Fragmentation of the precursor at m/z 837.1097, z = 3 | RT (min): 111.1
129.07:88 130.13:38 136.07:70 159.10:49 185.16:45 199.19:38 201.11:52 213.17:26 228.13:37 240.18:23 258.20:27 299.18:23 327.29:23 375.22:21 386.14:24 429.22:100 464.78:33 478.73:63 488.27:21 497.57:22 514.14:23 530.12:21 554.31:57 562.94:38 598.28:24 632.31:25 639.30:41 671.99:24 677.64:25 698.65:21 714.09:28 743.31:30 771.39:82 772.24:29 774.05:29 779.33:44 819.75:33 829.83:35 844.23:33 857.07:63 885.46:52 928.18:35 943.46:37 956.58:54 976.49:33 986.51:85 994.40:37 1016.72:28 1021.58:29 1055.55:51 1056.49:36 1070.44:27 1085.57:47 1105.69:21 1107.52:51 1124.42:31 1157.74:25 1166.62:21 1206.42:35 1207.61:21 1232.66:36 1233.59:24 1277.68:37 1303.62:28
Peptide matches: {"LTRAEYEMLVAFVTNPGEILSR": "firm, 99%"}
Mods: none | Elemental formula: C112H181N29O34S | Calculated mass: 2508.3046 Da | Precursor error: +1.0 ppm | Intensity explained: 34% | Backbone bonds with an ion: 12 of 21 | Measured neutral mass: 2508.307 Da | Order taken from the database: L1-R3, A4-M8, P16-E18, S21-R22
Peaks accounted for: y9 (986.51); y7 (771.39); immonium Y (136.07); b9++ or b5-NH3 (554.31); y8 (885.46); b9 (1107.52); y10 (1085.57); b11++ (639.30); b8 (994.40); b11 (1277.68); y11 (1232.66); b20++ (1124.42); y7 M+1 (772.24); y12 (1303.62); y19++ (1070.44); y11 M+1 (1233.59); y7++ (386.14); b8++ (497.57); y4 (488.27); y3 (375.22)

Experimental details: Digestion: trypsin. The instrument was Orbitrap Fusion, and the fragmentation method was HCD. Fragment masses are of low resolution, good to about 0.5 m/z.